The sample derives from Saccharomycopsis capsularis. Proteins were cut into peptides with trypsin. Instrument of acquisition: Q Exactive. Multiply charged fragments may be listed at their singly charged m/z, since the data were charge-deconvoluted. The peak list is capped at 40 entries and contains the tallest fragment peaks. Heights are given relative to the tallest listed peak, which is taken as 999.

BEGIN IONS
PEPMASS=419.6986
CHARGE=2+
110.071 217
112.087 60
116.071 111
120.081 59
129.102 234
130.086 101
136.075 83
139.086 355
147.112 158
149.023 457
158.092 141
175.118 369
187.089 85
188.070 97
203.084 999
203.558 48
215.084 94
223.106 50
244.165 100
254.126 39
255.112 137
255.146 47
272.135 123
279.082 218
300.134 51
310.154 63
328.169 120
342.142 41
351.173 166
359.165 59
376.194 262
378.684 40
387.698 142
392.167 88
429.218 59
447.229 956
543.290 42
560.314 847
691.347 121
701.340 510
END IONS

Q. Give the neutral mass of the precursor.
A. 837.383 Da, the result of (m/z minus 1.00728) times 2.

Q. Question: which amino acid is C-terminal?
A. R, that is, arginine.

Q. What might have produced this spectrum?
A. M[+15.9949]MLASNR [0.95]

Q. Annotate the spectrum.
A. 175.118 [y1 +R], 376.194 [y3 +SN], 447.229 [y4 +A], 560.314 [y5 +L], 691.347 [y6 +M], 279.082 [b2 +M[+15.9949]M], 392.167 [b3 +L], 158.092 [y1-NH3], 272.135 [y2-NH3], 359.165 [y3-NH3], 429.218 [y4-H2O], 543.290 [y5-NH3], 215.084 [b2-CH4SO], 328.169 [b3-CH4SO], 387.698 [precursor-CH4SO++], 112.087 [Imm-R-NH3]

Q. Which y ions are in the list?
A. y1, y3, y4, y5 and y6.

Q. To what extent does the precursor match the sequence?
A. The expected m/z is 419.6991, making the error -1.2 ppm.

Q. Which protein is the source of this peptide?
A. Translocon subunit (DASC09_047090, A0AAV5QRL8, Saccharomycopsis crataegensis), residues 68 to 74.